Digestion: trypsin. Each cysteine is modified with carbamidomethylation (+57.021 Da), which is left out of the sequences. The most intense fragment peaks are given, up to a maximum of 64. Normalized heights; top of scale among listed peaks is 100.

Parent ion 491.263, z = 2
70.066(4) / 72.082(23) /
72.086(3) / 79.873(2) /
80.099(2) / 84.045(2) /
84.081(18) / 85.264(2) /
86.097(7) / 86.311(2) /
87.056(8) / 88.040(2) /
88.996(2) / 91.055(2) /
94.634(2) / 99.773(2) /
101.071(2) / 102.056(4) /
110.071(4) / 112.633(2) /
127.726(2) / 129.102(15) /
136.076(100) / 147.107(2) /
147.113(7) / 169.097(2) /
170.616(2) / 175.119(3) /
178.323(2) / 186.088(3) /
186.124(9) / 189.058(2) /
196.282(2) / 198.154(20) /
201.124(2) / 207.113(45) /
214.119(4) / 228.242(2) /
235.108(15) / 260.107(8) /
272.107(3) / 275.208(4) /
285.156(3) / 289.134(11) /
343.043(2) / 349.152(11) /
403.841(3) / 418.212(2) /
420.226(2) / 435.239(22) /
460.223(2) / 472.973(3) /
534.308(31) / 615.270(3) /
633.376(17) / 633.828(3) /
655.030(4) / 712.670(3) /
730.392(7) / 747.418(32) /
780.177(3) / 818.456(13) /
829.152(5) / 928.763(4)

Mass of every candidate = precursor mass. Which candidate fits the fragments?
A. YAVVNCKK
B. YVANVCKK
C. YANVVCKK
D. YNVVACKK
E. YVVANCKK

Answer: C
Counting the matched b and y ions gives 7 for A, 6 for B, 10 for C, 5 for D and 5 for E.

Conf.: 99%
Assignments:
Imm-V	72.08
Imm-K-NH3	84.08
Imm-N	87.06
y1-H2O	129.10
Imm-Y	136.08
y1	147.11
internal-AN	186.09
internal-NV-CO	186.12
a2	207.11
internal-NV	214.12
b2	235.11
internal-VC	260.11
y2	275.21
internal-ANV	285.16
internal-CK	289.13
b3	349.15
b7++	418.21
y3	435.24
y4	534.31
y5	633.38
y6-NH3	730.39
y6	747.42
y7	818.46